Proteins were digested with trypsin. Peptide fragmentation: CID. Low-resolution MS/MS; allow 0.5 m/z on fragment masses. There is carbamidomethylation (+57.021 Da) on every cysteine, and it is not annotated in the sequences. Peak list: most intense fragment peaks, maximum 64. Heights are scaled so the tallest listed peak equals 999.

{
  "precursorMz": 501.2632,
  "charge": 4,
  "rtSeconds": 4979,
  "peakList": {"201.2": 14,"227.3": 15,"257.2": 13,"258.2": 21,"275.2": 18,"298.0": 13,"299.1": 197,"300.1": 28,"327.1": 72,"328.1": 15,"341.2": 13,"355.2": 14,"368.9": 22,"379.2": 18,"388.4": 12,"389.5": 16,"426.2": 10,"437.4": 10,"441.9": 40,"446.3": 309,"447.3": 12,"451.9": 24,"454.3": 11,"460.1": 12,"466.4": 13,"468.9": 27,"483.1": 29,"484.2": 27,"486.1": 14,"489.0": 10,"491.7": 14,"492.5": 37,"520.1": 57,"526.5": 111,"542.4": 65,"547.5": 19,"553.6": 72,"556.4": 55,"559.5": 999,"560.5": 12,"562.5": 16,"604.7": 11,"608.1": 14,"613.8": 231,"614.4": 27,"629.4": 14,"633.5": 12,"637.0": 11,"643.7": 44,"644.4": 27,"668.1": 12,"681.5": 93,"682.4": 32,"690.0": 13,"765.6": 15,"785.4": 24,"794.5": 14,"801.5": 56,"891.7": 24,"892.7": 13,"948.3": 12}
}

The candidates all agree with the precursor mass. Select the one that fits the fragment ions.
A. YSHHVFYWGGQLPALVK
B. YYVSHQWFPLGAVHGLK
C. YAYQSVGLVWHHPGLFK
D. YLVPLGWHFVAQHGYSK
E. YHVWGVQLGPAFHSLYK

B: YYVSHQWFPLGAVHGLK.

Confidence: firm, 99%
Matched peaks: 559.5 = y15^3, 446.3 = y9^2, 613.8 = y16^3 or b16-H2O^3, 299.1 = a2 or y3-H2O, 526.5 = y14^3, 681.5 = y7, 327.1 = b2, 520.1 = y10^2, 556.4 = b8^2, 682.4 = y7+i, 891.7 = y9, 451.9 = y12^3, 892.7 = y9+i